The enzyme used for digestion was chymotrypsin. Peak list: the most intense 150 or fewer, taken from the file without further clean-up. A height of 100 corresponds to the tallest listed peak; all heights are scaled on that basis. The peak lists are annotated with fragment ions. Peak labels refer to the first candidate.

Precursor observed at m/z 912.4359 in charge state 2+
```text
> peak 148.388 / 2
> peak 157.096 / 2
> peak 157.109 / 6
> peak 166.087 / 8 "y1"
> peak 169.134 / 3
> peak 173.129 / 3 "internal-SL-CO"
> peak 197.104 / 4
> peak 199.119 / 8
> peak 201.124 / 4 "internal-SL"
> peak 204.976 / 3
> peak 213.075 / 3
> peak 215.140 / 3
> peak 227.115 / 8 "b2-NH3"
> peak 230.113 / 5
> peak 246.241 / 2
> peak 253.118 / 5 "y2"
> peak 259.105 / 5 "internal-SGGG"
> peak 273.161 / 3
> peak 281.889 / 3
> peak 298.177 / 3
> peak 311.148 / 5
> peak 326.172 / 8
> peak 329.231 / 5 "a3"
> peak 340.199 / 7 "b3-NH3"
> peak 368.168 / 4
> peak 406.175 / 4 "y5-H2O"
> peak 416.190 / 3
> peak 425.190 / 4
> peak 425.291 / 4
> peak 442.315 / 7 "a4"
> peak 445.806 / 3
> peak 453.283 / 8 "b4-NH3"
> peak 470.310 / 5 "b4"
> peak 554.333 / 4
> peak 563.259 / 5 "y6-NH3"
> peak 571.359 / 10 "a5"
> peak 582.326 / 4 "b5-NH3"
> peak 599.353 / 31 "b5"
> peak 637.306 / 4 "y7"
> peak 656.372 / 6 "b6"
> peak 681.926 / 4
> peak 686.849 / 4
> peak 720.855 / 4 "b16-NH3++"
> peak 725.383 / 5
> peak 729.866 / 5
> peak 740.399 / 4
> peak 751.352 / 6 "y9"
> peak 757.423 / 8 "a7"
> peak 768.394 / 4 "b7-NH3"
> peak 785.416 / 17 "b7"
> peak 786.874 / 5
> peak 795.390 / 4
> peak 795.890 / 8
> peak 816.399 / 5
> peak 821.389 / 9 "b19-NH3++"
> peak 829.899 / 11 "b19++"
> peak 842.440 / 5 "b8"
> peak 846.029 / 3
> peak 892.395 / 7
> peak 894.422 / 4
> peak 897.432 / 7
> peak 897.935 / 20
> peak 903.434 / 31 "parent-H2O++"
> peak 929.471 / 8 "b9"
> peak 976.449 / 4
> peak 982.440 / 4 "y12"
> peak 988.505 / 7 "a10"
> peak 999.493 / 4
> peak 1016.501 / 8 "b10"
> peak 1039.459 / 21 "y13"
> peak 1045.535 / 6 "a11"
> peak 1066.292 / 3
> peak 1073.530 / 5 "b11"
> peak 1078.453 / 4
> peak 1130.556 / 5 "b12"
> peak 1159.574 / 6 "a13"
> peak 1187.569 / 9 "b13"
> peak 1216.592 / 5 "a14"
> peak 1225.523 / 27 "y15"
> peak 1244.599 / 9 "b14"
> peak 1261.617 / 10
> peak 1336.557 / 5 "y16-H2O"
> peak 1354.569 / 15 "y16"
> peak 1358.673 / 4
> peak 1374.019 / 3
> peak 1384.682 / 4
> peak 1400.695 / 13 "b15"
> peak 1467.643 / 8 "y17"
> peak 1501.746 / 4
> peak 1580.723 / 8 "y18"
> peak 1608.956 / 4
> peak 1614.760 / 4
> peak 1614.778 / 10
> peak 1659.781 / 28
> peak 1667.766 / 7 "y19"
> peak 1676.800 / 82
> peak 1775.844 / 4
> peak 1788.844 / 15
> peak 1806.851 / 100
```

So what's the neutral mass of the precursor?
Evaluating 2 × (m/z − 1.00728) gives 1822.857 Da.

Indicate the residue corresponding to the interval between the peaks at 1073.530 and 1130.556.
gap=57.026; residue=glycine (G); residue mass=57.021

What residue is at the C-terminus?
Phenylalanine, i.e. F.

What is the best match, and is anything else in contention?
RSLLEGEGSSGGGGRGGGSF
Confidence: secure

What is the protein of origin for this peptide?
Keratin, type I cytoskeletal 10 (KRT10, P13645, Homo sapiens), residues 450 to 469.

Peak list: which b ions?
b4, b5, b6, b7, b8, b9, b10, b11, b12, b13, b14, b15 and b19.

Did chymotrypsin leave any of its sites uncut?
The missed-cleavage count is 2, with no cut after L3 and L4.

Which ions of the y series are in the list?
y1, y2, y7, y9, y12, y13, y15, y16, y17, y18 and y19.